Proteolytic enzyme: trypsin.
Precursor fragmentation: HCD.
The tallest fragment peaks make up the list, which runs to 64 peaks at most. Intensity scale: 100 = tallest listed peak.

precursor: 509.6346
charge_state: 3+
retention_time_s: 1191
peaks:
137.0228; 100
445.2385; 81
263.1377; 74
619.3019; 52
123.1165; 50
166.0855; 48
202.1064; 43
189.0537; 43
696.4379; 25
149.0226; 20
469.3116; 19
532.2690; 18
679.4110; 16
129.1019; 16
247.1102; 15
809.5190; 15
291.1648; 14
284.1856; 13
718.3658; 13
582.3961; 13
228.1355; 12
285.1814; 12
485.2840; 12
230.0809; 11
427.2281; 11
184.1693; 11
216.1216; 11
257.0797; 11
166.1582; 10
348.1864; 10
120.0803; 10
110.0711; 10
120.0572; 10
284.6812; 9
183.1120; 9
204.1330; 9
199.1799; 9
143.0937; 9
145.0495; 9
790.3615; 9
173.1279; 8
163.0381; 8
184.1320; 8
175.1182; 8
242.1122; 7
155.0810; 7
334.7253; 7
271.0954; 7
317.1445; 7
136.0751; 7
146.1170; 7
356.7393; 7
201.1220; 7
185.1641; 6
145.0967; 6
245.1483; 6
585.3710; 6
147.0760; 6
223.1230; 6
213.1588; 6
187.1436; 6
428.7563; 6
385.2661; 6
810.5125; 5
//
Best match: KQLVLNLVSSPGSGK
P(correct): 99%
Error: -0.5 ppm
Matched intensity: 36%
Backbone bonds with an ion: 10 of 14
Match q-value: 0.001
Order not shown by the fragments: K1-V4, G14-K15
Marked peaks: y2 204.13; y3 291.16; y4 348.19; y5 445.24; y5++ 223.12; y6 532.27; y7 619.30; y8 718.37; b4 469.31; b5 582.40; b6 696.44; b7 809.52; y1-H2O 129.10; y4-NH3++ 166.09; y5-H2O 427.23; b2-H2O++ 120.08; b6-NH3 679.41; internal-SPG 242.11